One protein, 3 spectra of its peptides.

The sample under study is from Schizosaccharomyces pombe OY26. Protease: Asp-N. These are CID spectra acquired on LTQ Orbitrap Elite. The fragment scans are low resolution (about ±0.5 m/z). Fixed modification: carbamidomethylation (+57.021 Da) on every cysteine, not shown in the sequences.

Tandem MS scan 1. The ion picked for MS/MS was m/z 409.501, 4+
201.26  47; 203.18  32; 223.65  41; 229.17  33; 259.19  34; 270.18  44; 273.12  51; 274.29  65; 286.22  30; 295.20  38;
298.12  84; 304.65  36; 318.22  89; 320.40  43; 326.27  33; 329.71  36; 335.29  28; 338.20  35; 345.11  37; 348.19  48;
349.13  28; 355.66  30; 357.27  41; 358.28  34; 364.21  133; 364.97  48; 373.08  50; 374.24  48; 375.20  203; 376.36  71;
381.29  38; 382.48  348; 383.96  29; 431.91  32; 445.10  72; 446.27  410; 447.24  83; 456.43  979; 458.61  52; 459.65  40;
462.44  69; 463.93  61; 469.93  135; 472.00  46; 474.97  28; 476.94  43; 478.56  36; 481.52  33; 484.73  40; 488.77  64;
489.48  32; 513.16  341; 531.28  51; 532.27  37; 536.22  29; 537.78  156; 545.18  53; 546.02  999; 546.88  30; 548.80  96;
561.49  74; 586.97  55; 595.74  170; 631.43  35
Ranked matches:
#1 DIIKAKLPPNVAEKV	99%
Ions assigned: 375.20 [y3], 446.27 [y4], 545.18 [y5], 546.02 [b10++], 364.21 [b10+++], 595.74 [b11++], 376.36 [y3 M+1], 447.24 [y4 M+1]

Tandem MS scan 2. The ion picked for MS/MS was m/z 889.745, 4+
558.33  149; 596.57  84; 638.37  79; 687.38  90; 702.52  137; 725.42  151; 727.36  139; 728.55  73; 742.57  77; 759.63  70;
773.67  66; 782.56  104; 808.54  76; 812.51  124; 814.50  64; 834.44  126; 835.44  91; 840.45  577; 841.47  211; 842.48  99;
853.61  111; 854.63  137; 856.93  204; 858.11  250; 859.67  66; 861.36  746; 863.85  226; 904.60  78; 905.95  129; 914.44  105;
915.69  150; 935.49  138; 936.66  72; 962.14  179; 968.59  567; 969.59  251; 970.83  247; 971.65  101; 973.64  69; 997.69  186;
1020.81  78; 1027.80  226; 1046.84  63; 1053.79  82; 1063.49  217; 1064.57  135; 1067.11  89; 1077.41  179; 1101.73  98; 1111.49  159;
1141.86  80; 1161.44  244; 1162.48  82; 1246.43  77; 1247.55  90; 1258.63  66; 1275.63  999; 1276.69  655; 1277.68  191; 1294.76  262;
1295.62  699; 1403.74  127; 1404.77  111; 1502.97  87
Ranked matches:
#1 DSRPASLLKPGITNLYTLIVKPDQTFEVRING	99%
Ions assigned: 558.33 [y5], 687.38 [y6], 834.44 [y7], 935.49 [y8], 1063.49 [y9], 1275.63 [y11], 638.37 [y11++], 1403.74 [y12], 702.52 [y12++], 808.54 [y14++], 915.69 [y16++], 1053.79 [y18++], 1246.43 [y22++], 1294.76 [y23++], 727.36 [b7], 840.45 [b8], 968.59 [b9], 782.56 [b15++], 914.44 [b17++], 1027.80 [b19++], 1077.41 [b20++], 1247.55 [b23++], 1258.63 [y11-NH3], 1101.73 [y19-H2O++], 962.14 [b18-H2O++], 863.85 [b16++ or y23+++], 728.55 [b7 M+1], 841.47 [b8 M+1], 936.66 [y8 M+1], 969.59 [b9 M+1], 1064.57 [y9 M+1], 1276.69 [y11 M+1], 1404.77 [y12 M+1]

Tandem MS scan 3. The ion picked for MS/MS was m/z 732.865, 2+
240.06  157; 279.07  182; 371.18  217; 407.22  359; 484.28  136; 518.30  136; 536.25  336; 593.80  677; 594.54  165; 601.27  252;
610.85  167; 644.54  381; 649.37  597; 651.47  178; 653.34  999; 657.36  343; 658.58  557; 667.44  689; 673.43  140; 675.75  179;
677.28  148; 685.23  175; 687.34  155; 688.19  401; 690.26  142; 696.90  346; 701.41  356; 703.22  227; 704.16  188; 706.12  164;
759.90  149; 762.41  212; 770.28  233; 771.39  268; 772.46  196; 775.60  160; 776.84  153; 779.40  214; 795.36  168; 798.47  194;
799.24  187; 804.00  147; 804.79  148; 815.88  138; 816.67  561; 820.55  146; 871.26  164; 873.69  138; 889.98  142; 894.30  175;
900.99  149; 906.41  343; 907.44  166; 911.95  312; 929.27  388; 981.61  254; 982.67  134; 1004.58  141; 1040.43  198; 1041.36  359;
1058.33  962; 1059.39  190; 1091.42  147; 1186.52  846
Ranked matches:
#1 DEESNQILEKFL	99%
Ions assigned: 279.07 [y2], 407.22 [y3], 536.25 [y4], 649.37 [y5], 762.41 [y6], 1004.58 [y8], 610.85 [y10++], 703.22 [b6], 929.27 [b8], 1058.33 [b9], 1186.52 [b10], 593.80 [b10++], 667.44 [b11++], 518.30 [y4-H2O], 685.23 [b6-H2O], 1040.43 [b9-H2O], 1041.36 [b9-NH3], 1059.39 [b9 M+1]

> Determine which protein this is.
Calnexin homolog (cal1, P36581).

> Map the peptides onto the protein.
DSRPASLLKPGITNLYTLIVKPDQTFEVRING (189-220), DEESNQILEKFL (446-457), DIIKAKLPPNVAEKV (461-475).

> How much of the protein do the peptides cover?
59 of the 560 residues, or 11%.